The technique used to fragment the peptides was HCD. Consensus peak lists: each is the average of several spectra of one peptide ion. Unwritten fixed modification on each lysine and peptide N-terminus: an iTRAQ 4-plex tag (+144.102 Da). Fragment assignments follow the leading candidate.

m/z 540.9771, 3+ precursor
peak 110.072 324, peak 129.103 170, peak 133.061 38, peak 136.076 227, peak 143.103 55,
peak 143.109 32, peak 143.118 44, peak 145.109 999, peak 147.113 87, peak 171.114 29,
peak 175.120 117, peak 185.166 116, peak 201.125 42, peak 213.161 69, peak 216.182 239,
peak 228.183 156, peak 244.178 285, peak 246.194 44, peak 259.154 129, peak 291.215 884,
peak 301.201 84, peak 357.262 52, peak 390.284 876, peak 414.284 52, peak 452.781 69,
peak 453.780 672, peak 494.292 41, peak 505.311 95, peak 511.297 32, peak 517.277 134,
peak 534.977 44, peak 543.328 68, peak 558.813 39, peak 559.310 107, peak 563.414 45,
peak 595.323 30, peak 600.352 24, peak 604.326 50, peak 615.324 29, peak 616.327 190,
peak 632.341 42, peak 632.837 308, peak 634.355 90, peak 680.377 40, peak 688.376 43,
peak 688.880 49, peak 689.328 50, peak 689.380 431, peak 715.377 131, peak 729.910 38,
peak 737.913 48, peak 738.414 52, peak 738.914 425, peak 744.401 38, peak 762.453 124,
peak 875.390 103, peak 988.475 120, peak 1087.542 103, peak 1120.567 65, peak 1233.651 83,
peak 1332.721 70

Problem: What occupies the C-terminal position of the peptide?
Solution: K, that is, lysine.

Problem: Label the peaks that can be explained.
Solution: [(291.22, "y1"), (390.28, "y2"), (505.31, "y3"), (634.36, "y4"), (453.78, "y5++"), (511.30, "y6++"), (604.33, "y8++"), (632.84, "y9++"), (689.38, "y10++"), (244.18, "b1"), (357.26, "b2"), (414.28, "b3"), (543.33, "b4"), (600.35, "b5"), (715.38, "b6"), (494.29, "b7++"), (558.81, "b8++"), (616.33, "b9++"), (595.32, "y8-H2O++"), (680.38, "y10-H2O++"), (216.18, "a1"), (534.98, "p-H2O+++"), (143.12, "LG-CO internal"), (171.11, "LG internal"), (517.28, "DKE internal"), (145.11, "cleaved tag")]

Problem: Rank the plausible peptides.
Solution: VLGEGDKEDVK
Certainty: confident

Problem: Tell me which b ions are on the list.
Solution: b1, b2, b3, b4, b5, b6, b7, b8 and b9.

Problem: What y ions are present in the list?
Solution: y1, y2, y3, y4, y5, y6, y8, y9 and y10.

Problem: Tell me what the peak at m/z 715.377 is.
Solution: Identity of m/z 715.377: b6 - the first 6 residues (VLGEGD), charge 1+.